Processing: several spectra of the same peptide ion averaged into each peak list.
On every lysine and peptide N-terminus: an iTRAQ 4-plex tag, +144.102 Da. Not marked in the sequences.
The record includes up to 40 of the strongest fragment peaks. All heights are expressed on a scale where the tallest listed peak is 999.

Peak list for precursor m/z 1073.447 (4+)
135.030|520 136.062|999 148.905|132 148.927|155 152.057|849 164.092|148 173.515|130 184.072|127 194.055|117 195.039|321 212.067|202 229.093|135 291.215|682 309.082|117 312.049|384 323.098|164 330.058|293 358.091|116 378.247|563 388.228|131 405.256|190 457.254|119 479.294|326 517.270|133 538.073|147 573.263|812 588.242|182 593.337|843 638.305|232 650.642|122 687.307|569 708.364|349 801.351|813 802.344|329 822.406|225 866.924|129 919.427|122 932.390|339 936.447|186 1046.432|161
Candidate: DSPENNMNENNNMNNNNNNEKDS[Phospho]PQNNNDNTSK
Estimated confidence: very likely
Lower-ranked matches: n/a
Monoisotopic mass: 4289.7573 Da | Matched intensity: 55% | Cleavages seen: 13 of 32 | Residues whose order the peaks leave open: D1-E4, E9-S23, P24-N26
Ions assigned: {"internal NN": 229.093, "y1": 291.215, "y2": 378.247, "internal KD": 388.228, "y3": 479.294, "internal EKD": 517.270, "b4": 573.263, "y4": 593.337, "y10^2": 638.305, "b5": 687.307, "y5": 708.364, "b6": 801.351, "b6 isotope": 802.344, "y6": 822.406, "y7-NH3": 919.427, "b7": 932.390, "y7": 936.447, "b8": 1046.432}

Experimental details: This sample is of Plasmodium falciparum origin. The fragmentation method was HCD.